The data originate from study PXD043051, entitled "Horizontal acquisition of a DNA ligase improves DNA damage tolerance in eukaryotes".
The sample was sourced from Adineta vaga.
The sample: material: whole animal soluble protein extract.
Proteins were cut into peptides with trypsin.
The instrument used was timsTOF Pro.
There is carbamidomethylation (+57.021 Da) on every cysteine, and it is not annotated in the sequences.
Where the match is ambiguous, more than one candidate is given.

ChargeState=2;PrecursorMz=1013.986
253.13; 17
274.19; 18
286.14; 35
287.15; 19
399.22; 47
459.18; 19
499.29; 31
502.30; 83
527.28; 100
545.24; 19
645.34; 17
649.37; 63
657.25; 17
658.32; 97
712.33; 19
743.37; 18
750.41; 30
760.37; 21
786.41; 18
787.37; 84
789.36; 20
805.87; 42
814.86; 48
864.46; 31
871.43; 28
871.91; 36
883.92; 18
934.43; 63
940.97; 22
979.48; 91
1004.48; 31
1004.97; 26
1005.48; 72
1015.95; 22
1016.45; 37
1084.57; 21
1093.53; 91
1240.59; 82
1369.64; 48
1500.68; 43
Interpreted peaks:
* 274.19 = y2 +VR
* 502.30 = y4 +DI
* 649.37 = y5 +F
* 750.41 = y6 +T
* 864.46 = y7 +N
* 979.48 = y8 +D
* 871.43 = y14(2+)
* 286.14 = b3 +GDI
* 399.22 = b4 +L
* 527.28 = b5 +Q
* 658.32 = b6 +M
* 786.41 = b7 +K
* 499.29 = a5
* 1005.48 = precursor-17(2+)
Call: GDILQMKFDDNTFDIVR
Reliability: probable
Molecular formula: C89H139N23O29S
Matched intensity: 45%
Bond coverage: 11 of 16
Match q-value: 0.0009
Precursor neutral mass: 2025.957 Da
Residues whose order the peaks leave open: G1-I3, F8-D9, D14-I15, V16-R17